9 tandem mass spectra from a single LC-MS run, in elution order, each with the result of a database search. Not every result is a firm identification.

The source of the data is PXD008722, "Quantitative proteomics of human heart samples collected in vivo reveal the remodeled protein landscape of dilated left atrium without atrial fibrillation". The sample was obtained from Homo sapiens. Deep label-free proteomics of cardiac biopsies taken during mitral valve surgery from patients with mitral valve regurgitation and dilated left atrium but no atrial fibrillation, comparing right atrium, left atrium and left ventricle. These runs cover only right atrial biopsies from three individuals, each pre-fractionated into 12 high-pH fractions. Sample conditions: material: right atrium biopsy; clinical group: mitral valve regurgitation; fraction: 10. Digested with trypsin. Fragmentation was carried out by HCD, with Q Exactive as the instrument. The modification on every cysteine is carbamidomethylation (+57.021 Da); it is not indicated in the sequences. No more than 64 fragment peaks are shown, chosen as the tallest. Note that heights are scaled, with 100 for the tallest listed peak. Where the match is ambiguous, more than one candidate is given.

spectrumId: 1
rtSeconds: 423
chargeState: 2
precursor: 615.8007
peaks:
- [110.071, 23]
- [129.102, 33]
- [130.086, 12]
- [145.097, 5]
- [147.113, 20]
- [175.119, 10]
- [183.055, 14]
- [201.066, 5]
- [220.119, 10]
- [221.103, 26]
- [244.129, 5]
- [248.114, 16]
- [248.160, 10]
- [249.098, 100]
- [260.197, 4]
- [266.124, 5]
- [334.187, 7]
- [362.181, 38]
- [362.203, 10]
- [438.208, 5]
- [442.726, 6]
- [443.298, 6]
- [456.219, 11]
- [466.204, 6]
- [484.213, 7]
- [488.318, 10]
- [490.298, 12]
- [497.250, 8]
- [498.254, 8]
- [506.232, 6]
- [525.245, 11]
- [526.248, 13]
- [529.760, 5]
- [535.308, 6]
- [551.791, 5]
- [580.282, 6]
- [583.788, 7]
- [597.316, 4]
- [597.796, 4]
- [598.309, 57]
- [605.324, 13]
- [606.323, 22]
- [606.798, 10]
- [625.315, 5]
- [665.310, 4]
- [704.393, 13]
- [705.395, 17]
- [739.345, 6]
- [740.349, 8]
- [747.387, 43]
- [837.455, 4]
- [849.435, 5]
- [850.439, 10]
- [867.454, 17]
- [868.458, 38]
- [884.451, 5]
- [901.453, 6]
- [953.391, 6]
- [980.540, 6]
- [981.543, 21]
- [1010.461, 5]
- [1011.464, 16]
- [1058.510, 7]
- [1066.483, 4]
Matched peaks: 147.113 = y(1), 260.197 = y(2), 535.308 = y(5), 747.387 = y(7), 884.451 = y(8), 442.726 = y(8)^2, 1058.510 = y(10), 529.760 = y(10)^2, 580.282 = y(11)^2, 484.213 = b(5), 129.102 = y(1)-18, 130.086 = y(1)-17, 466.204 = b(5)-18, 953.391 = b(10)-18, 1066.483 = b(11)-18, 145.097 = a(2), 456.219 = a(5), 606.798 = parent-18^2, 110.071 = H immonium
Putative peptide: ATSSHPN(+0.98)STSLK
Confidence in the match: 95%
Cleavages seen: 7 of 11; Protein's organism: Homo sapiens; Stretches of unproven order: P6-N7, S8-S10

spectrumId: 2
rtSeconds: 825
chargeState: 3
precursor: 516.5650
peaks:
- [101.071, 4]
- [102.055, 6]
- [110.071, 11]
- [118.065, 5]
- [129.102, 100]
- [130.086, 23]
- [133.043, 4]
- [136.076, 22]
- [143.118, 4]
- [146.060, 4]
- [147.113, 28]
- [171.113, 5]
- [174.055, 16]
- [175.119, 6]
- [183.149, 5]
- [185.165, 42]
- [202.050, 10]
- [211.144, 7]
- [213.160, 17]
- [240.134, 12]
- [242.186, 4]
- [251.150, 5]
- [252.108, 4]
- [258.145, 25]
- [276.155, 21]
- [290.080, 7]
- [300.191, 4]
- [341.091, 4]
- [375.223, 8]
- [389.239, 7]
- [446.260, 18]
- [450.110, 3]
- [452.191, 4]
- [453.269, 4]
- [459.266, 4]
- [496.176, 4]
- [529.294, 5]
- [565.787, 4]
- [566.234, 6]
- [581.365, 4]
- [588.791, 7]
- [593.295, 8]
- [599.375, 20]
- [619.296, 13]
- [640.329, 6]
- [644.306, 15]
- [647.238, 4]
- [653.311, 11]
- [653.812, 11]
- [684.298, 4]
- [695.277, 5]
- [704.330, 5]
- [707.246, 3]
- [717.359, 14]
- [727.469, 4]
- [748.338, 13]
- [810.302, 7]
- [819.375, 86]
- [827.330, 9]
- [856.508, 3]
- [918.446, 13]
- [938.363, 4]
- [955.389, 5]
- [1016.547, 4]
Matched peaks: 147.113 = y(1), 276.155 = y(2), 375.223 = y(3), 446.260 = y(4), 593.295 = y(5), 827.330 = b(6), 955.389 = b(7), 129.102 = y(1)-18, 130.086 = y(1)-17, 258.145 = y(2)-18, 529.294 = y(5)-64, 704.330 = y(6)-17, 566.234 = b(4)-17, 695.277 = b(5)-17, 810.302 = b(6)-17, 938.363 = b(7)-17, 496.176 = int HNED, 101.071 = Q immonium, 102.055 = E immonium, 110.071 = H immonium
Putative peptide: W(+31.99)LHNEDQM(+15.99)AVEK
Confidence in the match: 90%
Cleavages seen: 6 of 11; Protein's organism: Homo sapiens; Stretches of unproven order: W1-D6

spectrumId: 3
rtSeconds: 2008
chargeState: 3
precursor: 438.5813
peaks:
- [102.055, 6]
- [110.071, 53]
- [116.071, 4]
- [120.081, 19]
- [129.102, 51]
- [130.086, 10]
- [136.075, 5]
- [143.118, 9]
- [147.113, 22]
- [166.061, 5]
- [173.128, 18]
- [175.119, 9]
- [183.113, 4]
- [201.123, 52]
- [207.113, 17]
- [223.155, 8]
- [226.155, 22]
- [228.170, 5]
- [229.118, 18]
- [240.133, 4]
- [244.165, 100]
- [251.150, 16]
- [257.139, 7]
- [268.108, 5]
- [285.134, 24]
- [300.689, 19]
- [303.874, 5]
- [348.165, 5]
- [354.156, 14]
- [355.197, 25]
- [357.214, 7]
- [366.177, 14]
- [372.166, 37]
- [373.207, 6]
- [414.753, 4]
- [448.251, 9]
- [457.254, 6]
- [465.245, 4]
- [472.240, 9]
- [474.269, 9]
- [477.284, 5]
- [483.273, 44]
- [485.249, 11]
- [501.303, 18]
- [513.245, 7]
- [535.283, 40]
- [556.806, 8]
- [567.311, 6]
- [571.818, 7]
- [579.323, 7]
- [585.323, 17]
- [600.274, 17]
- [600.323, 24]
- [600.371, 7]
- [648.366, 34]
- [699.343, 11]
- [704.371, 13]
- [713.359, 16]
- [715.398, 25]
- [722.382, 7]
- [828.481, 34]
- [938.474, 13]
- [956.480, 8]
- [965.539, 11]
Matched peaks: 147.113 = y(1), 244.165 = y(2), 373.207 = y(3), 501.303 = y(4), 600.371 = y(5), 300.689 = y(5)^2, 715.398 = y(6), 828.481 = y(7), 965.539 = y(8), 483.273 = y(8)^2, 556.806 = y(9)^2, 600.323 = y(10)^2, 201.123 = b(2), 485.249 = b(4), 713.359 = b(6), 535.283 = b(9)^2, 129.102 = y(1)-18, 130.086 = y(1)-17, 226.155 = y(2)-18, 355.197 = y(3)-18, 474.269 = y(8)-18^2, 183.113 = b(2)-18, 173.128 = a(2), 457.254 = a(4), 223.155 = int HL-28, 228.170 = int VK, 229.118 = int LD, 251.150 = int HL, 257.139 = int FH-28, 285.134 = int FH, 354.156 = int SFH-18, 357.214 = int VKE, 366.177 = int HLD, 372.166 = int SFH, 465.245 = int HLDV, 472.240 = int DVKE, 513.245 = int FHLD, 102.055 = E immonium, 110.071 = H immonium, 120.081 = F immonium
Putative peptide: LSFHLDVKEPK with an M+1 precursor
Confidence in the match: 99%
Cleavages seen: 10 of 10; Protein's organism: Homo sapiens; Stretches of unproven order: none

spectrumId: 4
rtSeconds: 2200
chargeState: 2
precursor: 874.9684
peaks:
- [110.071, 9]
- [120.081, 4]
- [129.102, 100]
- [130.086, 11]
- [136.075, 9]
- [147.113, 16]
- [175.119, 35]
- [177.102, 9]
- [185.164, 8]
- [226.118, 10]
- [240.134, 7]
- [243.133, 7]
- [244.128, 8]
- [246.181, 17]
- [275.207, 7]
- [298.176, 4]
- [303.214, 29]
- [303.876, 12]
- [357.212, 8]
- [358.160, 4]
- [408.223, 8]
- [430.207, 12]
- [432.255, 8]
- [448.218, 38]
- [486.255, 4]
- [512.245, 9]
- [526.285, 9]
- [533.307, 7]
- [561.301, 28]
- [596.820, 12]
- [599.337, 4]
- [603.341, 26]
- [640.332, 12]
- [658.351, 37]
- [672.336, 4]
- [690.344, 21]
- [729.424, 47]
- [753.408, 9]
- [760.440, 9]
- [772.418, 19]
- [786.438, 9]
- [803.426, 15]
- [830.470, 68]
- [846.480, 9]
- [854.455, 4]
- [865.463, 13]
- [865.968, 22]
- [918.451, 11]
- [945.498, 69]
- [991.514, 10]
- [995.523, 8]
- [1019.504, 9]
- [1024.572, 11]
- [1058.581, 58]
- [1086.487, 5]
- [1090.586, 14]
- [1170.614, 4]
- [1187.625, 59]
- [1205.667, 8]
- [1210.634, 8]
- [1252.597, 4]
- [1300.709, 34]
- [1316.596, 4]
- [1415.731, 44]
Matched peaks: 175.119 = y(1), 303.214 = y(2), 432.255 = y(3), 729.424 = y(6), 830.470 = y(7), 945.498 = y(8), 1058.581 = y(9), 1187.625 = y(10), 1300.709 = y(11), 1415.731 = y(12), 772.418 = y(13)^2, 448.218 = b(4), 561.301 = b(5), 690.344 = b(6), 803.426 = b(7), 918.451 = b(8), 1019.504 = b(9), 430.207 = b(4)-18, 672.336 = b(6)-18, 177.102 = a(2), 533.307 = a(5), 865.463 = parent-18^2, 243.133 = int LE, 244.128 = int KD, 298.176 = int PSI, 357.212 = int KDL, 358.160 = int DLE, 486.255 = int KDLE, 120.081 = F immonium, 865.968 = parent-18^2 isotope
Putative peptide: GFKDLELDTPSIEKR with an M+1 precursor
Confidence in the match: 99%
Cleavages seen: 11 of 14; Protein's organism: Homo sapiens; Stretches of unproven order: G1-F2, P10-I12

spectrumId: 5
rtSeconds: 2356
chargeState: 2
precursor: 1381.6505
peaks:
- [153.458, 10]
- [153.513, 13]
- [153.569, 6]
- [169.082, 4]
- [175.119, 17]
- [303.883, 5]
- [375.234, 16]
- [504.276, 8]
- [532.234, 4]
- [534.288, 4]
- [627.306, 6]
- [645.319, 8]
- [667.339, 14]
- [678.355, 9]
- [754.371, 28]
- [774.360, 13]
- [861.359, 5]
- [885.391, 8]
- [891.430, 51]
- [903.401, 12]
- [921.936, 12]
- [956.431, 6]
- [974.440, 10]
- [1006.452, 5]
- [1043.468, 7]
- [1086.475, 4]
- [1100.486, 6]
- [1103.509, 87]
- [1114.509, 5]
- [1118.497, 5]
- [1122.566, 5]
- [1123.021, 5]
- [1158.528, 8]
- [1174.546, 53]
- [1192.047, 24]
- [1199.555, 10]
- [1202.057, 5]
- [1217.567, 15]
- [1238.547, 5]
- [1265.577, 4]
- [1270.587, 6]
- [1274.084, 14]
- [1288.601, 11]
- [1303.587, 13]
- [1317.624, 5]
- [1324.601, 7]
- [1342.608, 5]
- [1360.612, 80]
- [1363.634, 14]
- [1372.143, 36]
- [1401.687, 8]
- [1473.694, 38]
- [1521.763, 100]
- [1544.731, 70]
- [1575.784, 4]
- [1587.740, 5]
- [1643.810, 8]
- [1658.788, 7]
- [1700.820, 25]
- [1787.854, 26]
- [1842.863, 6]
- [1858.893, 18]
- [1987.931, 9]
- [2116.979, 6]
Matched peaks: 175.119 = y(1), 375.234 = y(3), 504.276 = y(4), 667.339 = y(5), 754.371 = y(6), 891.430 = y(7), 1006.452 = y(8), 1103.509 = y(9), 1174.546 = y(10), 1303.587 = y(11), 1360.612 = y(12), 1473.694 = y(13), 1544.731 = y(14), 1643.810 = y(15), 1700.820 = y(16), 1787.854 = y(17), 1858.893 = y(18), 1987.931 = y(19), 2116.979 = y(20), 1123.021 = y(21)^2, 1158.528 = y(22)^2, 1202.057 = y(23)^2, 1274.084 = y(25)^2, 1324.601 = y(26)^2, 645.319 = b(7), 774.360 = b(8), 903.401 = b(9), 974.440 = b(10), 1118.497 = b(12), 1217.567 = b(13), 1288.601 = b(14), 1401.687 = b(15), 1587.740 = b(17), 1658.788 = b(18), 1086.475 = y(9)-17, 1342.608 = y(12)-18, 1114.509 = y(21)-17^2, 1265.577 = y(25)-17^2, 627.306 = b(7)-18, 885.391 = b(9)-18, 956.431 = b(10)-18, 1043.468 = b(11)-18, 1100.486 = b(12)-18, 1199.555 = b(13)-18, 1270.587 = b(14)-18, 1372.143 = parent-18^2
Putative peptide: LTGSSAQEEASGVALGEAPDHSYESLR with an M+1 precursor
Confidence in the match: 99%
Cleavages seen: 24 of 26; Protein's organism: Homo sapiens; Stretches of unproven order: G3-S4, S25-L26

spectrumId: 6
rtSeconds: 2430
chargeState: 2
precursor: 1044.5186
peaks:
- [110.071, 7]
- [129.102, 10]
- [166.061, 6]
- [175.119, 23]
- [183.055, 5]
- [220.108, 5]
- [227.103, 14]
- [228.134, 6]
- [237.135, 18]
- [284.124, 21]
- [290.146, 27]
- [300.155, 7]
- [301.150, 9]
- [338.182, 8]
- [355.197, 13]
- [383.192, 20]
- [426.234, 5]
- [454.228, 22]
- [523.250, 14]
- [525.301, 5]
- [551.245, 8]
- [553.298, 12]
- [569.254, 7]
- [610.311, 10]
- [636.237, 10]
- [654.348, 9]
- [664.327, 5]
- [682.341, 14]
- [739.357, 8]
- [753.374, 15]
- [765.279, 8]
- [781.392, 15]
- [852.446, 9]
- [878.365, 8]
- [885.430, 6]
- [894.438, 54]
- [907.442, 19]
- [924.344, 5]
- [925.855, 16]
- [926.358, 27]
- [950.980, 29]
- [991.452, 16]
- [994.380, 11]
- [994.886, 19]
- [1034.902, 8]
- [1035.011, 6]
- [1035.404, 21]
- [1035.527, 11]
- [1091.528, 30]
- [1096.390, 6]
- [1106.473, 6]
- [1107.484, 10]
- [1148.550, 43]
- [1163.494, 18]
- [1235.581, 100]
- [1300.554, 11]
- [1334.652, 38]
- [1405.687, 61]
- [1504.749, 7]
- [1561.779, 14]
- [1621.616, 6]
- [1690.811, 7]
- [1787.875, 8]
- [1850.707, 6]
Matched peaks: 610.311 = y(4), 739.357 = y(5), 907.442 = y(7), 1091.528 = y(9), 1148.550 = y(10), 1235.581 = y(11), 1334.652 = y(12), 1405.687 = y(13), 1504.749 = y(14), 1561.779 = y(15), 781.392 = y(15)^2, 1690.811 = y(16), 1787.875 = y(17), 894.438 = y(17)^2, 950.980 = y(18)^2, 300.155 = b(3), 682.341 = b(7), 753.374 = b(8), 852.446 = b(9), 129.102 = y(1)-18, 885.430 = y(17)-18^2, 664.327 = b(7)-18, 654.348 = a(7), 1035.011 = parent-18^2, 227.103 = int PE, 228.134 = int GVA, 284.124 = int PEG, 383.192 = int PEGV, 454.228 = int PEGVA, 553.298 = int PEGVAV
Putative peptide: ADLPEGVAVSGPSPAEFCRK with an M+1 precursor
Confidence in the match: 99%
Cleavages seen: 13 of 19; Protein's organism: Homo sapiens; Stretches of unproven order: A1-D2, P12-S13, P14-A15, F17-K20

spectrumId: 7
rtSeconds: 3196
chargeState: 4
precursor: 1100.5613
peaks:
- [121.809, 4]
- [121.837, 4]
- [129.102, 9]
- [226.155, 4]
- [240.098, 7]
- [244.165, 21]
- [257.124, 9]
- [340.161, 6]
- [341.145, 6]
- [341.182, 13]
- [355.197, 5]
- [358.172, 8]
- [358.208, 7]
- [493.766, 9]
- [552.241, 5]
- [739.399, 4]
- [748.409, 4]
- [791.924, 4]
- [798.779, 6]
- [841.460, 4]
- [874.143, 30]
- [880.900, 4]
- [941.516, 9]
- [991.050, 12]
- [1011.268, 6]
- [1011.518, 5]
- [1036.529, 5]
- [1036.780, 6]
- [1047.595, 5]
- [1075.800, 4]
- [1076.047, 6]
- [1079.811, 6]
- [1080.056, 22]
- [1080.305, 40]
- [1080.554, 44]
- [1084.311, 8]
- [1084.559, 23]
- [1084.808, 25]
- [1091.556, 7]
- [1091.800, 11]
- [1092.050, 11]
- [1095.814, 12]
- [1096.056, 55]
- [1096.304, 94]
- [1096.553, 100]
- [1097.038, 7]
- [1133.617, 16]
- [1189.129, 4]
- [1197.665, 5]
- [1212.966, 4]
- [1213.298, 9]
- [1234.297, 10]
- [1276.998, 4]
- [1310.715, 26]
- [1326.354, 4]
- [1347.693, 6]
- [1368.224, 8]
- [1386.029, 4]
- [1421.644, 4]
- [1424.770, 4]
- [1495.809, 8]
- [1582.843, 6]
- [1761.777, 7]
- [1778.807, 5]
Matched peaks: 244.165 = y(2), 358.208 = y(3), 493.766 = y(8)^2, 1495.809 = y(13), 748.409 = y(13)^2, 1582.843 = y(14), 791.924 = y(14)^2, 841.460 = y(15)^2, 941.516 = y(17)^2, 991.050 = y(18)^2, 1047.595 = y(19)^2, 1133.617 = y(21)^2, 1197.665 = y(22)^2, 798.779 = y(22)^3, 1310.715 = y(24)^2, 874.143 = y(24)^3, 1368.224 = y(25)^2, 1424.770 = y(26)^2, 1234.297 = y(33)^3, 1276.998 = y(34)^3, 257.124 = b(2), 358.172 = b(3), 1778.807 = b(15), 129.102 = y(1)-18, 226.155 = y(2)-18, 341.182 = y(3)-17, 739.399 = y(13)-18^2, 240.098 = b(2)-17, 340.161 = b(3)-18, 341.145 = b(3)-17, 552.241 = b(5)-18, 1761.777 = b(15)-17, 880.900 = b(15)-18^2, 1084.311 = parent-64^4, 1095.814 = parent-18^4, 1096.056 = parent-17^4, 355.197 = int PEK, 1084.559 = parent-64^4 isotope, 1084.808 = parent-64^4 2nd isotope, 1096.304 = parent-17^4 isotope, 1096.553 = parent-17^4 2nd isotope
Putative peptide: QQTPDKPSPNM(+15.99)FYIDPEKGDIVTVVSPALLDRETLENPK with an M+1 precursor
Confidence in the match: 80%

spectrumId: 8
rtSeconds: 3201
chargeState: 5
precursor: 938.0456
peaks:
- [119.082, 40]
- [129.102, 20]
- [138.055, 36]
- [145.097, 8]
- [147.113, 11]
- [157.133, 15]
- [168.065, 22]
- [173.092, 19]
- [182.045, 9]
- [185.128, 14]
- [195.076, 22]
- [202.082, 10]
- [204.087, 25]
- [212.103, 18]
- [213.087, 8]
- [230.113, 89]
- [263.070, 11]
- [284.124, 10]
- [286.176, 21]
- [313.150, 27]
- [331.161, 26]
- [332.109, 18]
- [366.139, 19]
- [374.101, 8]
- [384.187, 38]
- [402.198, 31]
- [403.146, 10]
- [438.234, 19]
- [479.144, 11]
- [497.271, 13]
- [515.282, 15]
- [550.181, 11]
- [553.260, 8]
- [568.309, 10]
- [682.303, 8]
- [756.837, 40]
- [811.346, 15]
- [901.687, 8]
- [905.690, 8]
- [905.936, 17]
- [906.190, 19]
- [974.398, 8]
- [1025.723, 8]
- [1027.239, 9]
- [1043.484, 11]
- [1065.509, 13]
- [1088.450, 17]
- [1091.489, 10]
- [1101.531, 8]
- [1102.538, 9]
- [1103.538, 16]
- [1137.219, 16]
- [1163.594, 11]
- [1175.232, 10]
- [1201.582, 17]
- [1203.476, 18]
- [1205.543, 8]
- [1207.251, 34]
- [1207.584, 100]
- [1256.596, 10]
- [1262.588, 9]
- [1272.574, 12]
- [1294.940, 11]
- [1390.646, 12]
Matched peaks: 147.113 = y(1), 438.234 = y(3), 553.260 = y(4), 682.303 = y(5), 811.346 = y(6), 1088.450 = y(8), 1203.476 = y(9), 1205.543 = y(19)^2, 1065.509 = y(26)^3, 1207.251 = y(30)^3, 230.113 = b(2), 331.161 = b(3), 402.198 = b(4), 515.282 = b(5), 129.102 = y(1)-18, 212.103 = b(2)-18, 213.087 = b(2)-17, 313.150 = b(3)-18, 384.187 = b(4)-18, 497.271 = b(5)-18, 568.309 = b(6)-18, 286.176 = int TAI, 332.109 = int SED, 403.146 = int ASED, 479.144 = int SEDM(+15.99), 1207.584 = y(30)^3 isotope
Putative peptide: TQTAIASEDM(+15.99)PNTLTEAEKLLTQHENIKNEIDNYEEDYQK with an M+3 precursor
Confidence in the match: 80%

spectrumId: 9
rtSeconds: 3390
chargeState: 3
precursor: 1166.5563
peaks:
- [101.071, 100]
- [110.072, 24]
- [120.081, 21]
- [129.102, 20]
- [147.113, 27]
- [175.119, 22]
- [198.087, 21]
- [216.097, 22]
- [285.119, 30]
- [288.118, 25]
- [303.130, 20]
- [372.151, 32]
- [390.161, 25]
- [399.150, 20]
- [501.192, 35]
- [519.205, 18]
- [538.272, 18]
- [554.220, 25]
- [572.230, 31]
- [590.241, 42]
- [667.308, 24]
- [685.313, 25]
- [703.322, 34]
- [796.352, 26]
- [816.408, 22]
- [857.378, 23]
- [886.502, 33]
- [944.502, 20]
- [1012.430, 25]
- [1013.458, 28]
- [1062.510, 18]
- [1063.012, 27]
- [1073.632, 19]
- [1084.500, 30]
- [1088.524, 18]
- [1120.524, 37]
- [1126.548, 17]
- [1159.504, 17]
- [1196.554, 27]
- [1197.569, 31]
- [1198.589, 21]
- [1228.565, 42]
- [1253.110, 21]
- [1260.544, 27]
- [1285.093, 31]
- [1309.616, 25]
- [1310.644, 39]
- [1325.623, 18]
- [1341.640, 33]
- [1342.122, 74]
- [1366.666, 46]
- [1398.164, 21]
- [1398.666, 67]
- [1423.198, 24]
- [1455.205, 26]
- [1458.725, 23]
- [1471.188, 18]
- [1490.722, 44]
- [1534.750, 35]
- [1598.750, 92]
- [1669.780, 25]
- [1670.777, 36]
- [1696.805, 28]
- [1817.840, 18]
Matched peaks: 147.113 = y(1), 538.272 = y(4), 667.308 = y(5), 796.352 = y(6), 1012.430 = y(8), 1159.504 = y(9), 1260.544 = y(10), 1598.750 = y(13), 1669.780 = y(14), 1062.510 = y(18)^2, 303.130 = b(3), 390.161 = b(4), 519.205 = b(5), 590.241 = b(6), 703.322 = b(7), 816.408 = b(8), 129.102 = y(1)-18, 1196.554 = y(10)-64, 1534.750 = y(13)-64, 1696.805 = y(30)-17^2, 285.119 = b(3)-18, 372.151 = b(4)-18, 501.192 = b(5)-18, 572.230 = b(6)-18, 685.313 = b(7)-18, 1471.188 = b(27)-18^2, 288.118 = int SEA, 101.071 = Q immonium, 110.072 = H immonium, 120.081 = F immonium, 1063.012 = y(18)^2 isotope, 1670.777 = y(14) isotope
Putative peptide: SSQSEALLNITNN(+0.98)GIHFAPLQTFTDEEM(+15.99)MIK with an M+1 precursor
Confidence in the match: 70%
Alternative assignments: SSQSEALLNITN(+0.98)NGIHFAPLQTFTDEEM(+15.99)MIK with an M+1 precursor (prob. 10%); SSQSEALLN(+0.98)ITNNGIHFAPLQTFTDEEM(+15.99)MIK with an M+1 precursor (prob. 10%)
Protein's organism: Homo sapiens